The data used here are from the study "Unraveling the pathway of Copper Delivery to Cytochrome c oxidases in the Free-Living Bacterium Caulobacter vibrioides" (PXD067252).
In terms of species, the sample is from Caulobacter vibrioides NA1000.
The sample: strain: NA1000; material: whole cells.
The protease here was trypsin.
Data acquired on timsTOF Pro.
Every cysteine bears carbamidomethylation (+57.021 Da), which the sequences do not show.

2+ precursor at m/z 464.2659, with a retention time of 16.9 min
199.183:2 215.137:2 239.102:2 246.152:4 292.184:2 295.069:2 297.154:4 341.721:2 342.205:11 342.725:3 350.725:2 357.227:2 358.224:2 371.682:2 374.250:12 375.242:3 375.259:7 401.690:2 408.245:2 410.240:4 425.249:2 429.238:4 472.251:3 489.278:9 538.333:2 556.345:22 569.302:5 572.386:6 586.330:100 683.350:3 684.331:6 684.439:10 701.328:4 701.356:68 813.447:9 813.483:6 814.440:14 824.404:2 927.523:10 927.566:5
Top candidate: LIDPDKAR
ID confidence: near certain, 99%
Chemical formula: C40H70N12O13 | Theoretical neutral mass: 926.5185 Da | Precursor error: -1.4 ppm | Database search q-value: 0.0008 | Protein match: Glutathione hydrolase proenzyme (CCNA_01035, A0A0H3C5B7) | Species: Caulobacter vibrioides | Order not fixed by the main ion series: A7-R8
Annotation:
199.183 → a2
246.152 → y2
342.205 → b3
357.227 → y3-NH3
374.250 → y3
472.251 → y4-NH3
489.278 → y4
569.302 → y5-NH3
586.330 → y5
683.350 → y6-H2O
684.331 → y6-NH3
701.356 → y6
814.440 → y7
927.523 → precursor